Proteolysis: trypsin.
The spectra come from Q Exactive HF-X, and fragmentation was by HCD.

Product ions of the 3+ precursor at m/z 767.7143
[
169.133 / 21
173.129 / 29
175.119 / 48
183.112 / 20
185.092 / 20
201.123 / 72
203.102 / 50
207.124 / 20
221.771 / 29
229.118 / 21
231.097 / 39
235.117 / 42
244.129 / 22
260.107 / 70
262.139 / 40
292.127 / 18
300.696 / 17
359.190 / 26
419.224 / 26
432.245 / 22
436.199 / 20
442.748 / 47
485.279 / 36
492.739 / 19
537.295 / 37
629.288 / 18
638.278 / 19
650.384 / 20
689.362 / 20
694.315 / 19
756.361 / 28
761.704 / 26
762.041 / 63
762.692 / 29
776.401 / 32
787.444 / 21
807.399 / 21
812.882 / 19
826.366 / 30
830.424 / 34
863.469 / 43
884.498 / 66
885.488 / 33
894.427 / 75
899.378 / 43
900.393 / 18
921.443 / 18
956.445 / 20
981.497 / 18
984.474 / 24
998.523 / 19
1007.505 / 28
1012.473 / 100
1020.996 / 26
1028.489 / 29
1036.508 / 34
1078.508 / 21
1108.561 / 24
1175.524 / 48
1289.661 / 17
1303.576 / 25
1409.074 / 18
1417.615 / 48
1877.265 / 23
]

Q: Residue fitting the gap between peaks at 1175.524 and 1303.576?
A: Gap of 128.052 observed, consistent with residue mass 128.059 for glutamine (Q).

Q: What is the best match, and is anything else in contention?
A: TESYRDFIYQNPHIFKDK
Probability: 0.99
Close rivals: nothing close

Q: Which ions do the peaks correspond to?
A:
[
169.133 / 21 ?
173.129 / 29 ?
175.119 / 48 ?
183.112 / 20 ?
185.092 / 20 ?
201.123 / 72 ?
203.102 / 50 a2
207.124 / 20 ?
221.771 / 29 ?
229.118 / 21 ?
231.097 / 39 b2
235.117 / 42 ?
244.129 / 22 y2-H2O
260.107 / 70 ?
262.139 / 40 y2
292.127 / 18 ?
300.696 / 17 ?
359.190 / 26 ?
419.224 / 26 ?
432.245 / 22 ?
436.199 / 20 ?
442.748 / 47 y7++
485.279 / 36 ?
492.739 / 19 ?
537.295 / 37 y4
629.288 / 18 ?
638.278 / 19 ?
650.384 / 20 y5
689.362 / 20 ?
694.315 / 19 ?
756.361 / 28 ?
761.704 / 26 prec-H2O+++
762.041 / 63 prec-NH3+++
762.692 / 29 ?
776.401 / 32 ?
787.444 / 21 y6
807.399 / 21 ?
812.882 / 19 ?
826.366 / 30 b13++
830.424 / 34 ?
863.469 / 43 ?
884.498 / 66 y7
885.488 / 33 ?
894.427 / 75 ?
899.378 / 43 b7
900.393 / 18 ?
921.443 / 18 ?
956.445 / 20 b15++
981.497 / 18 y8-NH3
984.474 / 24 a8
998.523 / 19 y8
1007.505 / 28 ?
1012.473 / 100 b8
1020.996 / 26 ?
1028.489 / 29 ?
1036.508 / 34 ?
1078.508 / 21 ?
1108.561 / 24 y9-H2O
1175.524 / 48 b9
1289.661 / 17 y10
1303.576 / 25 b10
1409.074 / 18 ?
1417.615 / 48 b11
1877.265 / 23 ?
]
Probable second peptide in the scan: MQTDKPFDQTTISLQM(ox)GTNK, charge 3, m/z 767.37; its peaks: y4 419.224, y6 694.315, y7 807.399, y8 894.427, y9 1007.505